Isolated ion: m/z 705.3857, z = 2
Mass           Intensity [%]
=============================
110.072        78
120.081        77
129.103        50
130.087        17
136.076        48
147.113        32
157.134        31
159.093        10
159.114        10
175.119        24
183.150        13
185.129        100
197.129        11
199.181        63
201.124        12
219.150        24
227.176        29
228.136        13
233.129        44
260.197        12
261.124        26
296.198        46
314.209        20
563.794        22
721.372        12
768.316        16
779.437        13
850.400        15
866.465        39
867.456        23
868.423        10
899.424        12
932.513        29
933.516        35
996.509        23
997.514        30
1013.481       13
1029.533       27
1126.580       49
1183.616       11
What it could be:
  IAVPYSGSFEVIK: moderate, 65%
  LAVPYSGSFEVIK: very low, 35%
Precursor neutral mass: 1408.757 Da
Annotation (first sequence):
| m/z | ion |
|---|---|
| 147.113 | y1 |
| 260.197 | y2 |
| 779.437 | y7 |
| 866.465 | y8 |
| 1029.533 | y9 |
| 1126.580 | y10 |
| 563.794 | y10++ |
| 185.129 | b2 |
| 129.103 | y1-H2O |
| 130.087 | y1-NH3 |
| 157.134 | a2 |
| 120.081 | immonium F |
| 136.076 | immonium Y |

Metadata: Biological source: Triticum aestivum. GFP-tagged wheat proteins TaRACK1B, TaSGT1 and TaHSP90 were transiently expressed in wheat protoplasts and immunoprecipitated to identify their co-purifying interacting proteins by LC-MS/MS. Each run holds the pull-down of one bait protein. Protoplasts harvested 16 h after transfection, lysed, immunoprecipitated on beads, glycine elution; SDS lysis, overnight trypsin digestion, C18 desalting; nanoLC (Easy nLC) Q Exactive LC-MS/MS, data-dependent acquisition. Experimental condition: material: protoplasts; genotype: transient expression of TaSGT1-GFP; treatment: bait TaSGT1-GFP; time: 16 h after transfection; extract: immunoprecipitation eluate. The protease here was trypsin. Peptide fragmentation: HCD.